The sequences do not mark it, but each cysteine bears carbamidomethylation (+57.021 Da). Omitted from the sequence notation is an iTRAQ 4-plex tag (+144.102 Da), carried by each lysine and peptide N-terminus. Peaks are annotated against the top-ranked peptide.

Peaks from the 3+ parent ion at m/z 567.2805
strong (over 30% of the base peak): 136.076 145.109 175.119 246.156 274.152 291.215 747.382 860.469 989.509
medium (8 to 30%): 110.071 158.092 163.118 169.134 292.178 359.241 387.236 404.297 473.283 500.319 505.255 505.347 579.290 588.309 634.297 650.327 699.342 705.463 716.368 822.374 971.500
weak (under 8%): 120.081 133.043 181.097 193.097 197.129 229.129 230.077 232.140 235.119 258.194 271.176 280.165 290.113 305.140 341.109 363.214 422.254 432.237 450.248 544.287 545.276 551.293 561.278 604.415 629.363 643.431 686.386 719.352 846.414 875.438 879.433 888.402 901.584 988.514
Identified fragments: 175.119 [y1 +R], 246.156 [y2 +A], 359.241 [y3 +I], 473.283 [y4 +N], 588.309 [y5 +D], 716.368 [y6 +Q], 879.433 [y7 +Y], 292.178 [b1 +F], 363.214 [b2 +A], 450.248 [b3 +S], 579.290 [b4 +E], 650.327 [b5 +A], 158.092 [y1-NH3], 229.129 [y2-NH3], 699.342 [y6-NH3], 432.237 [b3-H2O], 422.254 [a3], 551.293 [a4], 120.081 [immonium F], 136.076 [immonium Y], 145.109 [tag ion]
Candidate: FASEANGYQDNIAR
P(correct): 90%
Modifications: only the fixed ones
Molecular formula: C70[13C]3H110N21[15N]O25
Calculated mass: 1698.8083 Da
Precursor mass error: +6.7 ppm
Intensity explained: 39%
Bond coverage: 12 of 13
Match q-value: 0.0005
Order not shown by the fragments: N6-G7

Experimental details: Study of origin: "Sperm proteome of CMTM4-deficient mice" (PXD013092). Organism(s): Mus musculus. Conditions of this sample: material: sperm; itraq mix: Cmtm4 knockout and wild type. The proteins underwent trypsin digestion. Acquisition was done on Q Exactive.